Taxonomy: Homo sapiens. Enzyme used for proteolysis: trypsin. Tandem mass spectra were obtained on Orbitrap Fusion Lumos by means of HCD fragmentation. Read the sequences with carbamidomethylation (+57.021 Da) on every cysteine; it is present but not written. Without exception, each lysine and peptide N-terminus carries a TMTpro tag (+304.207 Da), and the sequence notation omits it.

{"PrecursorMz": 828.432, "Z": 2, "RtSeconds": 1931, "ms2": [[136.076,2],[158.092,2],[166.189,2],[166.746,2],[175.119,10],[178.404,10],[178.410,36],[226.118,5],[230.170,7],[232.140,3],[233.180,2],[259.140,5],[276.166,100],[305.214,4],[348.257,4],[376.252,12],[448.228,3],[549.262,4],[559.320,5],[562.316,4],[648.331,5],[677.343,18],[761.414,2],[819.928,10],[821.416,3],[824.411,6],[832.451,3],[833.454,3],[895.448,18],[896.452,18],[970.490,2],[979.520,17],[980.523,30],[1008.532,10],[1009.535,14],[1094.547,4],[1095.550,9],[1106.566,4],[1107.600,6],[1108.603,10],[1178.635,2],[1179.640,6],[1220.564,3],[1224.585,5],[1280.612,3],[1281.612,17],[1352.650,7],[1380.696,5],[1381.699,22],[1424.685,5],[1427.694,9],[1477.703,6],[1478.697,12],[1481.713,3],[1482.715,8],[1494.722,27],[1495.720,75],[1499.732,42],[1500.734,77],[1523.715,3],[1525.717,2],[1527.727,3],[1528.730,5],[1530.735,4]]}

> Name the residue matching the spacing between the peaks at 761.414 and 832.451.
It works out to 71.037, which fits alanine (A) (residue mass 71.037).

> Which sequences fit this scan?
AGEDFAIVASDTR
Est. probability: 0.99

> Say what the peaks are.
276.166 [y(2)+], 896.452 [b(6)+ 13C], 677.343 [b(4)+], 895.448 [b(6)+], 979.520 [y(9)+], 376.252 [b(1)+], 175.119 [y(1)+], 1008.532 [b(7)+], 824.411 [b(5)+], 1107.600 [b(8)+], 259.140 [y(2)-NH3+], 648.331 [y(6)+], 1380.696 [b(11)+], 305.214 [cleaved tag], 562.316 [b(3)+], 348.257 [a(1)+], 549.262 [y(5)+], 1094.547 [y(10)+], 1280.612 [y(12)+], 832.451 [y(8)+], 761.414 [y(7)+], 158.092 [y(1)-NH3+], 1178.635 [b(9)+]

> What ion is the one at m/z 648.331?
m/z 648.331 is labelled y(6)+, which refers to the last 6 residues (VASDTR), charge 1+.